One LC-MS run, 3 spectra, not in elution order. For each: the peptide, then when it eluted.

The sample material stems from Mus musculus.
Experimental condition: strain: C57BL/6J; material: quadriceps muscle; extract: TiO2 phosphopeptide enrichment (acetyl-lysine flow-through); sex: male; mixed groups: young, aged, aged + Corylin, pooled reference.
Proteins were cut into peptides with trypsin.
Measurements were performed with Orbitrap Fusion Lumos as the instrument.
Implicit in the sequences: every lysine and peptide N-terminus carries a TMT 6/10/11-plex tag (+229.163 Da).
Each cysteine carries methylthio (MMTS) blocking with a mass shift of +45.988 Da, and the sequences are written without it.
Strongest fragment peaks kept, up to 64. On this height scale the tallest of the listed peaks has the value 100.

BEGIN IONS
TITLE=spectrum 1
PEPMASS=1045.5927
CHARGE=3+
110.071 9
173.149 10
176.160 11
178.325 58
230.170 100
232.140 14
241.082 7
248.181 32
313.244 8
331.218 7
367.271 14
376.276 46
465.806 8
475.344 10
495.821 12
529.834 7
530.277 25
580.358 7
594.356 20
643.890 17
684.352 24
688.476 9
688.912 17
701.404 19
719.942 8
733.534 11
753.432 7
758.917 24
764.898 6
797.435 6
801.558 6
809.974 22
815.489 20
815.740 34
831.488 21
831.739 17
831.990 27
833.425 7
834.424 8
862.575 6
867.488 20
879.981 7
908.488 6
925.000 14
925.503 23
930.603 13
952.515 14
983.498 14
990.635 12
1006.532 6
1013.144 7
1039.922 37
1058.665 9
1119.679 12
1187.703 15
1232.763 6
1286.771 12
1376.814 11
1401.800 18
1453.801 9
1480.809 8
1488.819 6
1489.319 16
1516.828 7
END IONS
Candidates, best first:
1. TKLEQQ[Deamidated]VDDLEGSLEQEKK (confidence 0.99)
Annotation: 230.170 whole tag; 331.218 b1; 367.271 y2++; 376.276 y1; 465.806 b4++; 495.821 y4++; 529.834 b5++; 594.356 b6++; 643.890 b7++; 688.476 b2; 688.912 y8++; 701.404 b8++; 733.534 y2; 753.432 y9++; 758.917 b9++; 801.558 b3; 809.974 y10++; 862.575 y3; 867.488 y11++; 879.981 b11++; 908.488 b12++; 925.000 y12++; 925.503 y12++ iso1; 930.603 b4; 990.635 y4; 1039.922 prec-NH3+++; 1058.665 b5; 1119.679 y5; 1187.703 b6; 1232.763 y6; 1286.771 b7; 1376.814 y8; 1401.800 b8; 1488.819 y9-NH3; 1516.828 b9
Elution time: 56.0 minutes

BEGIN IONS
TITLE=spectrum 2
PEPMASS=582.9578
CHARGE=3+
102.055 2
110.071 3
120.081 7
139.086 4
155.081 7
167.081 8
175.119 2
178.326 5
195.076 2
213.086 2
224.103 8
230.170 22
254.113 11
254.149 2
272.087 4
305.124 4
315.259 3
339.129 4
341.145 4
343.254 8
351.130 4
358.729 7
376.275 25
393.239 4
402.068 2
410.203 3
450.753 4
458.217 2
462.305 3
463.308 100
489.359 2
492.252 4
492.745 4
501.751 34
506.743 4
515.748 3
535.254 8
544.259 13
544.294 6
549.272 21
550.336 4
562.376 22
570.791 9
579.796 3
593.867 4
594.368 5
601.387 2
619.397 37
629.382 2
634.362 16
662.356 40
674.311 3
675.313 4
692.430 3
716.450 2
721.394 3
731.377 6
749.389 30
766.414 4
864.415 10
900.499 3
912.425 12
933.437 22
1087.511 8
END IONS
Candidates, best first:
1. ICGLSDS[Phospho]PGVSK (confidence 0.99)
Annotation: 155.081 internal PG; 230.170 whole tag; 254.149 internal PGV; 315.259 a1; 343.254 b1; 358.729 y5++; 376.275 y1; 393.239 y6-H3PO4++; 450.753 y7-H3PO4++; 463.308 y2; 492.252 b2; 549.272 b3; 562.376 y3; 601.387 y4-H2O; 619.397 y4; 634.362 a4; 662.356 b4; 716.450 y5; 721.394 a5; 731.377 b5-H2O; 749.389 b5; 864.415 b6; 900.499 y7-H3PO4; 933.437 b7-H3PO4; 1087.511 b9-H3PO4
Elution time: 63.8 minutes

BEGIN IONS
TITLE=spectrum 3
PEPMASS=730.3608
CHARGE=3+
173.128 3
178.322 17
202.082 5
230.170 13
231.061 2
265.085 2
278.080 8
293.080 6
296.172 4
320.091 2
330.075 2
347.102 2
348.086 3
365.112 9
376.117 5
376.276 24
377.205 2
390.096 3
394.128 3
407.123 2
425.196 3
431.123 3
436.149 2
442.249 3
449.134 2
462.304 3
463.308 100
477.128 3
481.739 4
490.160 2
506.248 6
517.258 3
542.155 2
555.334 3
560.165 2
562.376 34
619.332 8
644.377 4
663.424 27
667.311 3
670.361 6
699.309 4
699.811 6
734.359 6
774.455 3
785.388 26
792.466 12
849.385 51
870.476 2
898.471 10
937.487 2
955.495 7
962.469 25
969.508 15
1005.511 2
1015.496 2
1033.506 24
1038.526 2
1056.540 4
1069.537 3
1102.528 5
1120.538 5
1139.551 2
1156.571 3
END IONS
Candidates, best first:
1. M[Oxidation]EIDDLASNM[Dioxidation]ETVSK (confidence 0.90)
Annotation: 202.082 internal SN; 230.170 whole tag; 231.061 internal DD; 265.085 internal M[Dioxidation]E-CO; 278.080 internal NM[Dioxidation]; 293.080 internal M[Dioxidation]E; 347.102 internal SNM[Dioxidation]-H2O; 365.112 internal SNM[Dioxidation]; 376.117 internal M[Dioxidation]ET-H2O; 376.276 y1; 377.205 b1; 394.128 internal M[Dioxidation]ET; 407.123 internal NM[Dioxidation]E; 436.149 internal ASNM[Dioxidation]; 442.249 b2-CH4SO; 463.308 y2; 506.248 b2; 555.334 b3-CH4SO; 562.376 y3; 619.332 b3; 663.424 y4; 670.361 b4-CH4SO; 734.359 b4; 774.455 y5-H2O; 785.388 b5-CH4SO; 792.466 y5; 849.385 b5; 898.471 b6-CH4SO; 937.487 y6-H2O; 955.495 y6; 962.469 b6; 969.508 b7-CH4SO; 1005.511 a7; 1015.496 b7-H2O; 1033.506 b7; 1056.540 b8-CH4SO; 1069.537 y7; 1102.528 b8-H2O; 1120.538 b8; 1139.551 y8-NH3; 1156.571 y8
Elution time: 50.7 minutes